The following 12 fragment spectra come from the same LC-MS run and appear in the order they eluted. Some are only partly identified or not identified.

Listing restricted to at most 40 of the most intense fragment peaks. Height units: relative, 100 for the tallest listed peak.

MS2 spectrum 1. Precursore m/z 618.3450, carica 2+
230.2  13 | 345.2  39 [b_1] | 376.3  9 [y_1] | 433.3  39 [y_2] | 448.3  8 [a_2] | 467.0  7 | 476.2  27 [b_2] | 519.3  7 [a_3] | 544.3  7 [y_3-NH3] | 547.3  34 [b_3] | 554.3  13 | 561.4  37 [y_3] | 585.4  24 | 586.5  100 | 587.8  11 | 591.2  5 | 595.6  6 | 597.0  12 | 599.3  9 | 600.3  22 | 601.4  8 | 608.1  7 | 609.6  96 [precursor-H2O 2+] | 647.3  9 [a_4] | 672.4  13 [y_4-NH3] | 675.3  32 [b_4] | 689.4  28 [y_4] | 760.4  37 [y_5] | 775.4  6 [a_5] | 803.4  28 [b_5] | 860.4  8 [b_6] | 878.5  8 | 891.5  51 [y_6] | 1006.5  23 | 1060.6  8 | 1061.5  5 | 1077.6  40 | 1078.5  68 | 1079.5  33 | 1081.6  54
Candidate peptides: {"(tmt)-DMAQQGK(tmt)": "very high, 99%"}
PTMs: a TMT 6/10/11-plex tag on the N-terminus and a TMT 6/10/11-plex tag on K7
Molecular formula: C46[13C]8H92N12[15N]2O16S
Protein: Claspin (CLSPN, Q9HAW4)
Position in protein: 1185-1191
Residues the ladder does not order: none

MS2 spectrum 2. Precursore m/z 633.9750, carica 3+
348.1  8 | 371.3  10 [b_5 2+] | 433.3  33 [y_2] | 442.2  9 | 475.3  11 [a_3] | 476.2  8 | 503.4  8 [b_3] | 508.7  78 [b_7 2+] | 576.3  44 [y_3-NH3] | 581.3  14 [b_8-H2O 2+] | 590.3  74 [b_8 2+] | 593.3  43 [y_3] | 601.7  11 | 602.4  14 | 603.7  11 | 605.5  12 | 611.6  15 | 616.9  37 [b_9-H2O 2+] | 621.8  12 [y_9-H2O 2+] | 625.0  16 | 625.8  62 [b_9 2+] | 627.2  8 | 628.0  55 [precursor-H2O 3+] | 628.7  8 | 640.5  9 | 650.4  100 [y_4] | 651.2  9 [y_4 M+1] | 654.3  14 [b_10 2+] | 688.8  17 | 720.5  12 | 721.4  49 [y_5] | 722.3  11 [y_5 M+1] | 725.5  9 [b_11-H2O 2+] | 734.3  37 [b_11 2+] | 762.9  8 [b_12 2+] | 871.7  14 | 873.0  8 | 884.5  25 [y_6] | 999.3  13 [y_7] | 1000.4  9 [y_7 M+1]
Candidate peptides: {"(tmt)-TATHTC(cam)DYAGC(cam)GK(tmt)": "very high, 99%"}
PTMs: a TMT 6/10/11-plex tag on the N-terminus, carbamidomethylation on C6, carbamidomethylation on C11 and a TMT 6/10/11-plex tag on K13
Molecular formula: C73[13C]8H128N20[15N]2O26S2
Protein: Krueppel-like factor 4 (KLF4, O43474)
Position in protein: 427-439
Residues the ladder does not order: T1-T3, H4-T5

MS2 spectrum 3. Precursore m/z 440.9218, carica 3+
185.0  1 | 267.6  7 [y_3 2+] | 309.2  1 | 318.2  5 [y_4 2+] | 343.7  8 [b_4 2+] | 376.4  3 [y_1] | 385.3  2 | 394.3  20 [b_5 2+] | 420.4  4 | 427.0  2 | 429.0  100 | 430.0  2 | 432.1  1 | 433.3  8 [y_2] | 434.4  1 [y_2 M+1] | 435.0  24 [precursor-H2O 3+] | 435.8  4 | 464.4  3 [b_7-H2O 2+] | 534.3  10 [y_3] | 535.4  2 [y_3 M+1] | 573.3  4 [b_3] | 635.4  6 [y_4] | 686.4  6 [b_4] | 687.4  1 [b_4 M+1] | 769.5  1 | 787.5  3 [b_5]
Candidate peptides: {"(tmt)-DNNITTGK(tmt)": "moderate, 80%", "(tmt)-DNNLTTGK(tmt)": "very low, 15%"}

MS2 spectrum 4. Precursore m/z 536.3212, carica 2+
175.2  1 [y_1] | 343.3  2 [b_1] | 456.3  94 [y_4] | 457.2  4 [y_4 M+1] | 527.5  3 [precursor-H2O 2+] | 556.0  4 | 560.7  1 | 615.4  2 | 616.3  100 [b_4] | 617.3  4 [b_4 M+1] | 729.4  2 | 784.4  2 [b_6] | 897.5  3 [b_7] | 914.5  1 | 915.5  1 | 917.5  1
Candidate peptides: {"(tmt)-LASDPALR": "high, 95%"}
PTMs: a TMT 6/10/11-plex tag on the N-terminus
Molecular formula: C44[13C]4H83N12[15N]O14
Protein: Bcl-2-like protein 12 (BCL2L12, Q9HB09)
Position in protein: 144-151
Residues the ladder does not order: A2-D4, P5-A6

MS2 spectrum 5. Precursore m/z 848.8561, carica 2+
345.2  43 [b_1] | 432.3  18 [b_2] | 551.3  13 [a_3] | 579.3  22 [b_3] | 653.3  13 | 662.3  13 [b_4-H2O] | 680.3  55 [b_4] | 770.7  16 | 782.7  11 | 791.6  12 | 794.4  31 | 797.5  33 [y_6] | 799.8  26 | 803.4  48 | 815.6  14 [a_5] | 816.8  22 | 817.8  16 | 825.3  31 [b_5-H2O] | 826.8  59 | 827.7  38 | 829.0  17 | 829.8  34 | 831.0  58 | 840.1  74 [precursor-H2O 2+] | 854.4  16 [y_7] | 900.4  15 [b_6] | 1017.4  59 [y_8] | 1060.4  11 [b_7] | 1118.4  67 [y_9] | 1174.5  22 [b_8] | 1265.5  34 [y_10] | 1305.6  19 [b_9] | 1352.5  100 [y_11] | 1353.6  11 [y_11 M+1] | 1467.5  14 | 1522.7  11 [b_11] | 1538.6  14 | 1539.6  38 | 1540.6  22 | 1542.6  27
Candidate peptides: {"(tmt)-DSFTYGC(cam)NMC(cam)GR": "very high, 99%"}
PTMs: a TMT 6/10/11-plex tag on the N-terminus, carbamidomethylation on C7 and carbamidomethylation on C10
Molecular formula: C66[13C]4H106N19[15N]O23S3
Protein: Zinc finger protein 217 (ZNF217, O75362)
Position in protein: 152-163
Residues the ladder does not order: C10-G11

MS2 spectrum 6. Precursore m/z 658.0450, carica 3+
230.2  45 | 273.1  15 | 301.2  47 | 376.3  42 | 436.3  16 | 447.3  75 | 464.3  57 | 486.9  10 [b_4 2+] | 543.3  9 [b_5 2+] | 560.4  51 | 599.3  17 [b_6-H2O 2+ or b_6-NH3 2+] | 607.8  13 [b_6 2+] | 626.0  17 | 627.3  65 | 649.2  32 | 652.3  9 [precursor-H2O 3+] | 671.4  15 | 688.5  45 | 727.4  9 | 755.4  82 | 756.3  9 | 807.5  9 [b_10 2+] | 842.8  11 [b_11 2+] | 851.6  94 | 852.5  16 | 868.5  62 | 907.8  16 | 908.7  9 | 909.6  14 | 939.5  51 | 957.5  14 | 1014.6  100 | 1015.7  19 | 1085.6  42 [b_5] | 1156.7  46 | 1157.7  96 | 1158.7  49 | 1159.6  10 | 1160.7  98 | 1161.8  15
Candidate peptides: {"(tmt)-QK(tmt)EQLEAEAQALR": "high, 90%"}
PTMs: a TMT 6/10/11-plex tag on the N-terminus and a TMT 6/10/11-plex tag on K2
Molecular formula: C79[13C]8H148N22[15N]2O27
Protein: Pre-B-cell leukemia transcription factor-interacting protein 1 (PBXIP1, Q96AQ6)
Position in protein: 383-395
Residues the ladder does not order: Q1-Q4, A7-Q10, L12-R13

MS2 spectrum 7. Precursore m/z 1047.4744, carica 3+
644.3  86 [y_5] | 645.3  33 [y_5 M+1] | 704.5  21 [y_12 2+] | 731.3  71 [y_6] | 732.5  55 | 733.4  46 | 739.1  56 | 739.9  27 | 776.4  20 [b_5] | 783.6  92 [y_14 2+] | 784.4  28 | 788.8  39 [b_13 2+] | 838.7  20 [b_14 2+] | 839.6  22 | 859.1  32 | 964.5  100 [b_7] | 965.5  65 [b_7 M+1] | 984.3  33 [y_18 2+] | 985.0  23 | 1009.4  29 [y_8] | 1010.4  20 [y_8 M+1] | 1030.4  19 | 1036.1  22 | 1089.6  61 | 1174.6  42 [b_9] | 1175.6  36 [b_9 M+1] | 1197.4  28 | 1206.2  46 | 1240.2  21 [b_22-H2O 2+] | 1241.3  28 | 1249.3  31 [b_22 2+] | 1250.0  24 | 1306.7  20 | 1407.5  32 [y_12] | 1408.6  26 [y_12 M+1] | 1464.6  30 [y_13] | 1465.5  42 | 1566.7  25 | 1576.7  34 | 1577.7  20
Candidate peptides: {"(tmt)-MSAQESTPIMNGVTGPDGEDYSPWADR": "high, 90%"}
PTMs: a TMT 6/10/11-plex tag on the N-terminus
Molecular formula: C130[13C]4H203N34[15N]O48S2
Protein: BAR/IMD domain-containing adapter protein 2 (BAIAP2, Q9UQB8)
Position in protein: 290-316
Residues the ladder does not order: M1-E5, S6-T7, P8-I9, M10-V13, P16-E19, D20-Y21, P23-R27

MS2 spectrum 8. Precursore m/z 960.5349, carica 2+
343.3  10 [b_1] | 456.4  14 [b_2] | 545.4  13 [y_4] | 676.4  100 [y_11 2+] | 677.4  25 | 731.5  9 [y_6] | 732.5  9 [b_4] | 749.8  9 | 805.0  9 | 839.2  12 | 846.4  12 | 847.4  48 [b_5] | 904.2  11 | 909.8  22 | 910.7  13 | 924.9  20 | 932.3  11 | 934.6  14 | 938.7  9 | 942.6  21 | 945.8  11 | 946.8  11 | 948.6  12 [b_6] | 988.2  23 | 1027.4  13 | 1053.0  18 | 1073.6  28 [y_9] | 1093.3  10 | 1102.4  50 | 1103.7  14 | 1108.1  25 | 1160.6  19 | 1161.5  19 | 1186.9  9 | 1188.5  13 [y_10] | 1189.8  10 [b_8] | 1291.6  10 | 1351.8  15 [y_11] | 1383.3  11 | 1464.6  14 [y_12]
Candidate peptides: {"(tmt)-LLLYDTLQGELQER": "very high, 99%"}
PTMs: a TMT 6/10/11-plex tag on the N-terminus
Molecular formula: C83[13C]4H143N20[15N]O27
Protein: Breast cancer metastasis-suppressor 1 (BRMS1, Q9HCU9)
Position in protein: 150-163
Residues the ladder does not order: L7-Q8, G9-E10, L11-R14

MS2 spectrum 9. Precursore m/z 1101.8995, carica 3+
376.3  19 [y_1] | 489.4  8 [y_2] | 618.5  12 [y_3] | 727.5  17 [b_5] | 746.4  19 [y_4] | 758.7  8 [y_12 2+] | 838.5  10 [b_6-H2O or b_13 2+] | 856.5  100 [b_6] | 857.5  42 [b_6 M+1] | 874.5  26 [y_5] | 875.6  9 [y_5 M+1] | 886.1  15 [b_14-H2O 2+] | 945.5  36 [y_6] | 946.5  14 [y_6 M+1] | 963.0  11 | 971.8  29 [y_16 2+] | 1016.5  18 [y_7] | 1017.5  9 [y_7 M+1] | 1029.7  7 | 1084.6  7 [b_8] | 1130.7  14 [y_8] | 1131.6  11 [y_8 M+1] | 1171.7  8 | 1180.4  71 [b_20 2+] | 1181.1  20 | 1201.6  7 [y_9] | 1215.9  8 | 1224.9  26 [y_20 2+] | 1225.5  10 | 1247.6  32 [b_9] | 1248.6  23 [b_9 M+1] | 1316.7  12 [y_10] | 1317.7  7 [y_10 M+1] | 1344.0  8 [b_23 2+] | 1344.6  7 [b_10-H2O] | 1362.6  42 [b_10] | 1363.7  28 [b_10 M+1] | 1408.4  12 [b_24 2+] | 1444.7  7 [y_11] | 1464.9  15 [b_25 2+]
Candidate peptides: {"(tmt)-ALEALEPMYDPDTLAQDANAAQQELK(tmt)": "very high, 99%"}
PTMs: a TMT 6/10/11-plex tag on the N-terminus and a TMT 6/10/11-plex tag on K26
Molecular formula: C138[13C]8H233N33[15N]2O49S
Protein: General transcription factor 3C polypeptide 3 (GTF3C3, Q9Y5Q9)
Position in protein: 509-534
Residues the ladder does not order: A1-L5, P7-M8, P11-L14

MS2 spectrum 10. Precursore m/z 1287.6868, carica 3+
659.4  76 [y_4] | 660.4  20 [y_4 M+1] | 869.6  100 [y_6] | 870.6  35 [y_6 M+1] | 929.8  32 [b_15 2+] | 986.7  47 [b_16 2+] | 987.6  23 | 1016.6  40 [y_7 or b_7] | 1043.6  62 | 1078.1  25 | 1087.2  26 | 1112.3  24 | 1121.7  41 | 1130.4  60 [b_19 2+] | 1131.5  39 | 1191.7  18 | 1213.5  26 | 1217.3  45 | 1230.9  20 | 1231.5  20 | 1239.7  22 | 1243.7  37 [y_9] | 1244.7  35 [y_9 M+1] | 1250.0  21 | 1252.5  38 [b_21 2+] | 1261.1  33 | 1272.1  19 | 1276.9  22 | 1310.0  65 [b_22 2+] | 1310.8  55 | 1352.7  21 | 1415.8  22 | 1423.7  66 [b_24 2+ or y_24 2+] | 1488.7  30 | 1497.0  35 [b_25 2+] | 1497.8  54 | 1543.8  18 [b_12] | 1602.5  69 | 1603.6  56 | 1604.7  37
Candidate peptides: {"(tmt)-RLETEASTGQQLNSLNLSSPFDLNFPLPGEK(tmt)": "high, 90%"}
PTMs: a TMT 6/10/11-plex tag on the N-terminus and a TMT 6/10/11-plex tag on K31
Molecular formula: C165[13C]8H276N42[15N]2O55
Protein: Mini-chromosome maintenance complex-binding protein (MCMBP, Q9BTE3)
Position in protein: 205-235
Residues the ladder does not order: R1-L12, N13-L15, L17-S19, P20-F21, L23-F25, P26-L27, P28-K31

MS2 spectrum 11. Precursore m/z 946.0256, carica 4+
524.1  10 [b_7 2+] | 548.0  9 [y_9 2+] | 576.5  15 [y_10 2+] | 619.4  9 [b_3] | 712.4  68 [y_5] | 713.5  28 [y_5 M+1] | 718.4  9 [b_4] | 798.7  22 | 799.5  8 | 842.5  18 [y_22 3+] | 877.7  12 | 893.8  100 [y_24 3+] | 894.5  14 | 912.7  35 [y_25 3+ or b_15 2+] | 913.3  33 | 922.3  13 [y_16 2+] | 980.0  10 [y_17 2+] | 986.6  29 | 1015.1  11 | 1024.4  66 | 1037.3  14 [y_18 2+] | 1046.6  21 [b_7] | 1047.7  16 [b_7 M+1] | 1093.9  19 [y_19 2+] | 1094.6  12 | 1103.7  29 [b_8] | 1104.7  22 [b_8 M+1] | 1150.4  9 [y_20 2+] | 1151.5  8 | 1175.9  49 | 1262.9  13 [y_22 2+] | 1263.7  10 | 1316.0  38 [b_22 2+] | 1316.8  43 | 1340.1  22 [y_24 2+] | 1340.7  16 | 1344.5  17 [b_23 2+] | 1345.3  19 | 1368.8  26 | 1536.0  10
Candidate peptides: {"(tmt)-YIIVTQVGPGPQILDDPC(cam)AHLLGPDGLPK(tmt)PAA": "high, 90%"}
PTMs: a TMT 6/10/11-plex tag on the N-terminus, carbamidomethylation on C18 and a TMT 6/10/11-plex tag on K29
Molecular formula: C167[13C]8H280N40[15N]2O48S
Protein: Diphosphomevalonate decarboxylase (MVD, P53602)
Position in protein: 369-400
Residues the ladder does not order: Y1-I3, T5-V7, P9-G10, P11-Q12, P17-L22, P24-L27, P28-A32

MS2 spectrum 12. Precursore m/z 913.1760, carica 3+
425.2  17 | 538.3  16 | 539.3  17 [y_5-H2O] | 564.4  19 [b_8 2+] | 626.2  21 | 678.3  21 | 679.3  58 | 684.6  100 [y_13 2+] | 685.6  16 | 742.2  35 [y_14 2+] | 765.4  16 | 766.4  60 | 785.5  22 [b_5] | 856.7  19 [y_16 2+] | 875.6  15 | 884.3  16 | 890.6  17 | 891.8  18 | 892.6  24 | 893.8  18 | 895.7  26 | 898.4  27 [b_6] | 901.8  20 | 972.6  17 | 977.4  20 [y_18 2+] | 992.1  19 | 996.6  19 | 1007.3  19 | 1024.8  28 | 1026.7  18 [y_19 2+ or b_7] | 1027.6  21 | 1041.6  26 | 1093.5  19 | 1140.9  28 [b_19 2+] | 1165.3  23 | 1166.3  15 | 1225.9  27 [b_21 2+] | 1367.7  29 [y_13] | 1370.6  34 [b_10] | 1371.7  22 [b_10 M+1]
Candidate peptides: {"(tmt)-SIQQVLQTQDPPATMELAVAVLR": "low, 60%"}

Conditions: Species: Homo sapiens. Protein digestion was performed with trypsin. Fragmentation was carried out by CID, with Orbitrap Fusion Lumos as the instrument. Fragment masses are of low resolution, good to about 0.5 m/z.